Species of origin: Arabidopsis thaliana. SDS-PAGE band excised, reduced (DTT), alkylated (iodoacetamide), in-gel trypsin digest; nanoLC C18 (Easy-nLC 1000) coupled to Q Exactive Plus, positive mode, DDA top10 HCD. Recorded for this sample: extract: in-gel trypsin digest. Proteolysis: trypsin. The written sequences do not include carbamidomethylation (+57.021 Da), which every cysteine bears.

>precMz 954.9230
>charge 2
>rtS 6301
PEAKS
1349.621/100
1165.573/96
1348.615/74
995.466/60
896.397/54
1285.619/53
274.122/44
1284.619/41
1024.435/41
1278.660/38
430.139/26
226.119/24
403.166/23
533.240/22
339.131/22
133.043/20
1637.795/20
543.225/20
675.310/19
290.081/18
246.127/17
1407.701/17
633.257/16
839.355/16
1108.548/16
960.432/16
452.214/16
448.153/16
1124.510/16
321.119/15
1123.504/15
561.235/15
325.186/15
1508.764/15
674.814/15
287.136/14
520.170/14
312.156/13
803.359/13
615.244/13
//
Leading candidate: EGTCLPQVGQWNM(ox)MNK
Certainty: 45%
Not ruled out: EGTCLPQVGQWNMM(ox)NK, probability 40%
The doubt is over which residue is modified.
Neutral mass: 1907.831 Da
Labelled peaks under the best match: immonium C(cam) = 133.043, internal PQV = 325.186, b(4)-H2O = 430.139, b(4) = 448.153, a(5) = 533.240, b(5)-H2O = 543.225, b(5) = 561.235, y(11)++ = 674.814, y(11)++ iso1 = 675.310, y(6) = 839.355, y(8)-CH4SO = 960.432, y(8) = 1024.435, y(9) = 1123.504, y(9) iso1 = 1124.510, y(11)-CH4SO = 1284.619, y(11)-CH4SO iso1 = 1285.619, y(11) = 1348.615, y(11) iso1 = 1349.621